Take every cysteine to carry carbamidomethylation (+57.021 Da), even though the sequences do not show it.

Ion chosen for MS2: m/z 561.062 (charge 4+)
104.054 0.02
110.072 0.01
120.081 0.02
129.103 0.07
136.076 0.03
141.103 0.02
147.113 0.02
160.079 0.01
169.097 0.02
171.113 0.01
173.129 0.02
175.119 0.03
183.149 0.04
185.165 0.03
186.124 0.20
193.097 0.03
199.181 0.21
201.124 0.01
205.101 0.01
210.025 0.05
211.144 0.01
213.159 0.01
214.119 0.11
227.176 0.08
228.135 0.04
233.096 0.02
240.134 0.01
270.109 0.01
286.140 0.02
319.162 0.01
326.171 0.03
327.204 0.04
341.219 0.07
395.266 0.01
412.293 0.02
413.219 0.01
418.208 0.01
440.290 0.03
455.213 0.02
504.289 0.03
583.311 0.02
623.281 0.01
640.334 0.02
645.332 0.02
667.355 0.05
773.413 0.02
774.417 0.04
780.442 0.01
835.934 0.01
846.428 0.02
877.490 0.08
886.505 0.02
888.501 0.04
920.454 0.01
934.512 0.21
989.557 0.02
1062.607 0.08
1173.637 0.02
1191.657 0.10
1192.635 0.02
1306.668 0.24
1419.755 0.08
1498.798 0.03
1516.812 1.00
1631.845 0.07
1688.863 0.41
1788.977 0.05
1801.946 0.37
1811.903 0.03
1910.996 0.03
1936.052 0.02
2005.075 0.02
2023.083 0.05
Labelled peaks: 175.119: y1; 504.289: y4; 667.355: y5; 780.442: y6; 877.490: y7; 934.512: y8; 1062.607: y9; 1191.657: y10; 1306.668: y11; 1419.755: y12; 1516.812: y13; 1631.845: y14; 1688.863: y15; 1801.946: y16; 227.176: b2; 341.219: b3; 440.290: b4; 1173.637: y10-H2O; 645.332: y11-NH3++; 1498.798: y13-H2O; 835.934: y15-H2O++; 199.181: a2; 412.293: a4; 171.113: int. IG; 183.149: int. PI-CO; 185.165: int. VI-CO; 186.124: int. KG; 211.144: int. PI; 213.159: int. VI; 214.119: int. NV; 228.135: int. IN; 270.109: int. GDP; 286.140: int. IGD; 326.171: int. DPI; 327.204: int. INV; 455.213: int. PIDE; 583.311: int. PIDEK; 640.334: int. PIDEKG; 136.076: immonium Y
Match: IINVIGDPIDEKGPIYSNKR
ID confidence: firm, 99%
Calculated monoisotopic mass: 2240.2165 Da; Intensity explained: 83%; Bond coverage: 16 of 19; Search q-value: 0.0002; Protein: ATP synthase subunit beta (ACA1_367940, L8GXZ0); Position in protein: 159-178; Measured neutral mass: 2240.219 Da

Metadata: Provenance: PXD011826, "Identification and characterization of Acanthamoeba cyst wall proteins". The sample was prepared from Acanthamoeba castellanii str. Neff. Cysts bead-beaten, cyst walls purified on Percoll gradient and membrane filtration, reduced, alkylated, trypsin or chymotrypsin digestion; C18 nanoUPLC, 2-40% ACN gradient 40 or 90 min, Q Exactive or Q Exactive HF, data-dependent. enzyme=trypsin.